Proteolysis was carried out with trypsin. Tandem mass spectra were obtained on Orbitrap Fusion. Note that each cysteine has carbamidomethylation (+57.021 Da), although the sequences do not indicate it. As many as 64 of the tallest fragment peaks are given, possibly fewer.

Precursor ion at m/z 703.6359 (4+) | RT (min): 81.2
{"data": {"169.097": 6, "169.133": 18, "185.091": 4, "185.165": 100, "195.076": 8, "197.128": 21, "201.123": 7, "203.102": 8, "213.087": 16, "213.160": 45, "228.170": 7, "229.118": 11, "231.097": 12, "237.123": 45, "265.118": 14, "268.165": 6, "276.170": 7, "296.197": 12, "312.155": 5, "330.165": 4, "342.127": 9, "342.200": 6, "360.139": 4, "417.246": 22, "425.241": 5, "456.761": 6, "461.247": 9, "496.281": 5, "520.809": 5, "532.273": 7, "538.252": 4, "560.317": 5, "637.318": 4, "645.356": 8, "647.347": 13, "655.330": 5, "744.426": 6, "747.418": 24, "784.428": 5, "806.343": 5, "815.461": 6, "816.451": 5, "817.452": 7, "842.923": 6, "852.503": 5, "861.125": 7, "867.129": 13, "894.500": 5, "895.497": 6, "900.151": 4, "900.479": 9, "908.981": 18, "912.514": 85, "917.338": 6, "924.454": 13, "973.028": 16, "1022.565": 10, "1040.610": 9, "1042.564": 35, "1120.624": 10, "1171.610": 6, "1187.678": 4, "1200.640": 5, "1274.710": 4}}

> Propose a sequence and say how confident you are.
IVETEPVVKGQTAANSFKPAVLDNGVK (secure)

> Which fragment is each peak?
a2 (185.17) | y9 (912.51) | b2 (213.16) | y22^3+ (747.42) | y4 (417.25) | internal PV (197.13) | y18^2+ (908.98) | internal PV-CO (169.13) | y19^2+ (973.03) | internal ET-H2O (213.09) | y25^3+ (867.13) | internal PVV (296.20) | internal ET (231.10) | internal VE (229.12) | y22^2+ (1120.62) | y20^2+ (1022.57) | y10 (1040.61) | internal ETE-H2O (342.13) | y26^3+ isotope (900.48) | y6 (645.36) | internal ET-CO (203.10) | internal FK (276.17) | y5 (532.27) | y2-H2O (228.17) | internal VE-CO (201.12) | internal PAV (268.17) | b3 (342.20) | y9^2+ (456.76) | y8 (815.46) | y7 (744.43) | internal PA (169.10) | b4-H2O (425.24) | y9-H2O (894.50) | y10^2+ (520.81) | internal VET-H2O (312.16) | internal ETE (360.14) | y11 (1187.68) | y12 (1274.71) | y26^3+ (900.15) | internal VET (330.17)

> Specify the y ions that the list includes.
y4, y5, y6, y7, y8, y9, y10, y11, y12, y18, y19, y20, y22, y25 and y26.

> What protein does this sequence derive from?
Elongation factor P (efp, Q5LU15, Ruegeria pomeroyi), residues 135 to 161.